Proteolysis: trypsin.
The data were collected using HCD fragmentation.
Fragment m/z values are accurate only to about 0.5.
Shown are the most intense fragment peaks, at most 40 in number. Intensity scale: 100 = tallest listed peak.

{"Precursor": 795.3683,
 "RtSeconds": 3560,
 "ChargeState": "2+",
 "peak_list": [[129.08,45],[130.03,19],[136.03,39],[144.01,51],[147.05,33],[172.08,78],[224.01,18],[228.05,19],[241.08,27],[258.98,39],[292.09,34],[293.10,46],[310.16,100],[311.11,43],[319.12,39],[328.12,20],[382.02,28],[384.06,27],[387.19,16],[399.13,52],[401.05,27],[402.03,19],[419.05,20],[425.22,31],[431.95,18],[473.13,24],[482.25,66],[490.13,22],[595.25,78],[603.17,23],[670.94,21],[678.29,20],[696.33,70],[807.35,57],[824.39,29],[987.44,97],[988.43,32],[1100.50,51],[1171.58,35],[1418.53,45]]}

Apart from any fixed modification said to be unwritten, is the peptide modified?
Yes. Modification list: carbamylation on the N-terminus and carbamidomethylation on C3.

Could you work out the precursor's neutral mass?
Applying (m/z − 1.00728) × 2 yields 1588.722 Da.

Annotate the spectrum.
147.05: y1 +K, 310.16: y2 +Y, 425.22: y3 +D, 482.25: y4 +G, 595.25: y5 +L, 696.33: y6 +T, 824.39: y7 +Q, 987.44: y8 +Y, 1100.50: y9 +L, 1171.58: y10 +A, 1418.53: y12 +SC(+57.02), 172.08: b1 +(+43.01)-Q, 258.98: b2 +S, 419.05: b3 +C(+57.02), 490.13: b4 +A, 603.17: b5 +L, 129.08: y1-H2O, 292.09: y2-H2O, 293.10: y2-NH3, 678.29: y6-H2O, 241.08: b2-H2O, 401.05: b3-H2O, 473.13: b4-NH3, 144.01: a1, 136.03: immonium Y, 988.43: y8 isotope

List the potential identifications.
(+43.01)-QSC(+57.02)ALYQTLGDYK 0.90

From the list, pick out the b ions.
b1, b2, b3, b4 and b5.

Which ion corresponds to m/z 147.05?
For m/z 147.05, the assignment is y1: the last residue (K), charge 1+.